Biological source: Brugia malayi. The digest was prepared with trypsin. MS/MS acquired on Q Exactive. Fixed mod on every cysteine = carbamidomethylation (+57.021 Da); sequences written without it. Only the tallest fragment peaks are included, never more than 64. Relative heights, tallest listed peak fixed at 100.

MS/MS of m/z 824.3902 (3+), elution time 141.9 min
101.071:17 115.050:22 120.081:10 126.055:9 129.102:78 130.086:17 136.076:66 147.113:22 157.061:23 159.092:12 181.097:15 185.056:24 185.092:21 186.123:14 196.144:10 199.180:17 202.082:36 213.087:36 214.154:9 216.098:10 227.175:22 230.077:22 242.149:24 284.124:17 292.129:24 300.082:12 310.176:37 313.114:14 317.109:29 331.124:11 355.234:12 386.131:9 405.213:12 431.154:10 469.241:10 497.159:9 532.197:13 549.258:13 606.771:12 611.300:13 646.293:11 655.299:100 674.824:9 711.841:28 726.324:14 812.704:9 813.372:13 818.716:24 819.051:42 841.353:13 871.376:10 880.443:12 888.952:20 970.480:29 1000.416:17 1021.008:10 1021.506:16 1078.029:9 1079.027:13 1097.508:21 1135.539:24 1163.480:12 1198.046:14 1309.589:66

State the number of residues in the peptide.
Residues: 22.

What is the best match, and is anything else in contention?
SNDNTYQLLIPDAGKDDTAEYK 99%

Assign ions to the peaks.
147.113 y1, 310.176 y2, 611.300 y5, 726.324 y6, 841.353 y7, 1097.508 y10, 549.258 y10^2, 606.771 y11^2, 1309.589 y12, 655.299 y12^2, 711.841 y13^2, 888.952 y16^2, 970.480 y17^2, 1021.008 y18^2, 1078.029 y19^2, 1135.539 y20^2, 202.082 b2, 317.109 b3, 431.154 b4, 532.197 b5, 129.102 y1-H2O, 130.086 y1-NH3, 646.293 y12-H2O^2, 880.443 y16-NH3^2, 185.056 b2-NH3, 300.082 b3-NH3, 818.716 prec-NH3^3, 185.092 PD-CO internal, 186.123 GK internal, 199.180 LL-CO internal, 213.087 PD internal, 214.154 QL-CO internal, 216.098 NT internal, 227.175 LL internal, 230.077 ND internal, 242.149 QL internal, 284.124 PDA internal, 292.129 YQ internal, 313.114 DNT-H2O internal, 331.124 DNT internal, 355.234 QLL internal, 405.213 YQL internal, 469.241 PDAGK internal, 101.071 imm Q, 136.076 imm Y, 819.051 prec-NH3^3 13C, 1021.506 y18^2 13C

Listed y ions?
y1, y2, y5, y6, y7, y10, y11, y12, y13, y16, y17, y18, y19 and y20.